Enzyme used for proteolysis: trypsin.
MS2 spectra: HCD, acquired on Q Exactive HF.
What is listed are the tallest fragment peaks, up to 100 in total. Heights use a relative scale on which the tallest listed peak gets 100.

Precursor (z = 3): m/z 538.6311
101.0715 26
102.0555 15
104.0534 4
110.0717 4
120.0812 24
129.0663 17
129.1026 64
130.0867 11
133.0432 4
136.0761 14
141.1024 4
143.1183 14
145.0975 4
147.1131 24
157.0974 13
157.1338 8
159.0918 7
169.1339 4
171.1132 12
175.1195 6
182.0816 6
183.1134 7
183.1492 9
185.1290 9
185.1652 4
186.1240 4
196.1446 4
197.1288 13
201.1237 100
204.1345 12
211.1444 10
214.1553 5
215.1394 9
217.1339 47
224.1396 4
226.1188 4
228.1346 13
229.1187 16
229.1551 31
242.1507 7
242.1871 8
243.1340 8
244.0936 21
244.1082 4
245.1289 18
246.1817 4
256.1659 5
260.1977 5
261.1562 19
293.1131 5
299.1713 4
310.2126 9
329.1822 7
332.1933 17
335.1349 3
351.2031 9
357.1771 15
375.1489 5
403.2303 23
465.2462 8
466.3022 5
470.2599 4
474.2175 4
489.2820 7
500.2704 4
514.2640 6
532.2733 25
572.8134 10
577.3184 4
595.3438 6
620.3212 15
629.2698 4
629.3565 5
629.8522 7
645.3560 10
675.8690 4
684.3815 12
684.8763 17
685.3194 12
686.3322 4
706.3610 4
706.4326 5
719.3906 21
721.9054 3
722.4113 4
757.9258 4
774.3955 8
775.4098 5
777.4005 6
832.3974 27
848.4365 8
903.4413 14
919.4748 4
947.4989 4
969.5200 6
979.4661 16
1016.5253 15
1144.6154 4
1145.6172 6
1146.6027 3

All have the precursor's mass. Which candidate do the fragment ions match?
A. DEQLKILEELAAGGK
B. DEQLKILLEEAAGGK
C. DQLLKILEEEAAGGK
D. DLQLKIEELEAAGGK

Candidate D: DLQLKIEELEAAGGK.

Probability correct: 99%
Ion assignments:
| m/z | ion |
|---|---|
| 101.0715 | immonium Q |
| 102.0555 | immonium E |
| 129.1026 | y1-H2O |
| 130.0867 | y1-NH3 |
| 147.1131 | y1 |
| 186.1240 | y2-H2O |
| 201.1237 | a2 |
| 204.1345 | y2 |
| 229.1187 | b2 |
| 261.1562 | y3 |
| 329.1822 | a3 |
| 332.1933 | y4 |
| 357.1771 | b3 |
| 403.2303 | y5 |
| 470.2599 | b4 |
| 500.2704 | internal KIEE |
| 514.2640 | y6-H2O |
| 532.2733 | y6 |
| 572.8134 | y11++ |
| 629.3565 | y12++ |
| 629.8522 | y12++ isotope |
| 645.3560 | y7 |
| 684.3815 | y13-H2O++ |
| 684.8763 | y13-NH3++ |
| 774.3955 | y8 |
| 903.4413 | y9 |
| 969.5200 | b8 |
| 1016.5253 | y10 |
| 1144.6154 | y11 |